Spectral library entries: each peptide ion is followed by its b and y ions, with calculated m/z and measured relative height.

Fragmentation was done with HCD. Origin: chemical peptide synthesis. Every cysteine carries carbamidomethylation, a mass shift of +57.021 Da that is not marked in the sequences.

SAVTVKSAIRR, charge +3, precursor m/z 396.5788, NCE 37
159.076|370 "b2", 175.119|529 "y1", 258.145|30 "b3", 258.174|10 "y4(2+)", 301.690|90 "y5(2+)", 331.220|30 "y2", 359.193|10 "b4", 365.738|589 "y6(2+)",
415.272|450 "y7(2+)", 429.258|20 "b9(2+)", 465.796|999 "y8(2+)", 507.309|30 "b10(2+)", 515.341|390 "y4", 550.849|60 "y10(2+)", 586.356|80 "b6", 602.373|210 "y5",
730.468|120 "y6", 829.537|20 "y7"

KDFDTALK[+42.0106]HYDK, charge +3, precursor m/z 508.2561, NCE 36
147.113|380 "y1", 244.129|220 "b2", 262.140|390 "y2", 281.635|210 "y4(2+)", 366.687|170 "y5(2+)", 391.198|120 "b3", 423.229|160 "y6(2+)", 425.203|539 "y3",
458.748|80 "y7(2+)", 506.225|240 "b4", 509.272|130 "y8(2+)", 562.262|999 "y4", 566.785|90 "y9(2+)", 607.272|190 "b5", 640.320|30 "y10(2+)", 678.309|230 "b6",
697.833|80 "y11(2+)", 732.367|939 "y5", 791.393|160 "b7", 845.452|559 "y6", 916.489|340 "y7", 961.499|100 "b8", 1017.536|240 "y8", 1132.563|220 "y9"

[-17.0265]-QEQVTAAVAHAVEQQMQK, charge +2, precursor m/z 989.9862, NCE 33
147.113|90 "y1", 241.082|110 "b2", 275.171|110 "y2", 369.140|999 "b3", 406.212|150 "y3", 468.209|310 "b4", 534.270|60 "y4", 549.772|60 "y9(2+)",
569.257|340 "b5", 634.824|30 "y11(2+)", 640.294|190 "b6", 662.329|110 "y5", 670.343|70 "y12(2+)", 705.862|40 "y13(2+)", 711.331|290 "b7", 756.385|110 "y14(2+)",
791.372|170 "y6", 810.399|70 "b8", 890.440|140 "y7", 934.470|100 "y17(2+)", 961.477|230 "y8", 1018.495|90 "b10", 1089.532|110 "b11", 1098.536|260 "y9",
1169.573|360 "y10", 1188.601|80 "b12", 1268.642|160 "y11", 1317.643|70 "b13", 1339.679|120 "y12", 1410.716|100 "y13", 1445.702|50 "b14", 1511.763|120 "y14",
1573.760|60 "b15", 1704.801|50 "b16"

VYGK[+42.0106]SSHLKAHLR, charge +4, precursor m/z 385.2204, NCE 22
175.119|10 "y1", 248.653|10 "y4(2+)", 263.139|50 "b2", 312.701|20 "y5(2+)", 350.205|10 "y9(3+)", 369.243|20 "y6(2+)", 406.907|70 "y10(3+)", 425.262|20 "y3",
425.914|879 "y11(3+)", 437.772|30 "y7(2+)", 480.269|999 "y12(3+)", 481.288|50 "y8(2+)", 496.299|40 "y4", 524.804|470 "y9(2+)", 609.857|80 "y10(2+)", 624.394|30 "y5",
638.368|220 "y11(2+)", 737.478|10 "y6"

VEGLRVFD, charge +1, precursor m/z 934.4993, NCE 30
229.118|80 "b2", 286.140|200 "b3", 399.224|60 "b4", 536.283|40 "y4", 555.325|440 "b5", 649.367|30 "y5", 654.393|170 "b6", 706.388|999 "y6",
801.462|699 "b7"

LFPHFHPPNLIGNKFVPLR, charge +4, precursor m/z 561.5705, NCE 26
175.119|80 "y1", 261.160|120 "b2", 358.213|80 "b3", 385.256|80 "y3", 484.324|60 "y4", 488.961|120 "y13(3+)", 534.647|80 "y14(3+)", 583.670|150 "y15(3+)",
629.356|200 "y16(3+)", 631.393|60 "y5", 661.707|999 "y17(3+)", 684.411|10 "y12(2+)", 710.730|90 "y18(3+)", 732.938|220 "y13(2+)", 742.893|50 "b13(2+)", 759.488|60 "y6",
779.399|20 "b6", 801.467|40 "y14(2+)", 873.531|220 "y7", 875.002|30 "y15(2+)", 930.009|70 "b16(2+)"

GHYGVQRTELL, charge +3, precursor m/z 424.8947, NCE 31
132.102|599 "y1", 195.088|979 "b2", 245.186|50 "y2", 358.151|300 "b3", 399.704|60 "b7(2+)", 415.172|90 "b4", 450.228|100 "b8(2+)", 514.241|60 "b5",
514.749|999 "b9(2+)", 571.291|190 "b10(2+)", 608.328|20 "y10(2+)", 631.377|30 "y5", 759.436|20 "y6", 1028.491|90 "b9"

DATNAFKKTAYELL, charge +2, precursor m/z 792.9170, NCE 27
132.102|130 "y1", 187.071|300 "b2", 245.186|480 "y2", 288.119|320 "b3", 374.229|90 "y3", 402.162|160 "b4", 473.199|619 "b5", 524.775|20 "b10(2+)",
537.292|80 "y4", 606.306|90 "b11(2+)", 620.267|130 "b6", 649.361|150 "y11(2+)", 670.828|559 "b12(2+)", 699.885|250 "y12(2+)", 727.370|999 "b13(2+)", 735.404|240 "y13(2+)",
748.362|30 "b7", 837.472|160 "y7", 876.457|130 "b8", 965.567|170 "y8", 977.505|80 "b9", 1048.542|170 "b10", 1112.635|210 "y9", 1183.672|90 "y10",
1211.605|140 "b11", 1297.715|40 "y11", 1340.648|140 "b12"

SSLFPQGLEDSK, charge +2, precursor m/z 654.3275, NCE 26
175.071|30 "b2", 234.145|30 "y2", 288.155|240 "b3", 349.172|10 "y3", 435.224|90 "b4", 437.219|200 "y8(2+)", 478.214|20 "y4", 510.753|130 "y9(2+)",
648.320|60 "y6", 776.378|20 "y7", 873.431|999 "y8", 1020.500|160 "y9", 1133.584|20 "y10"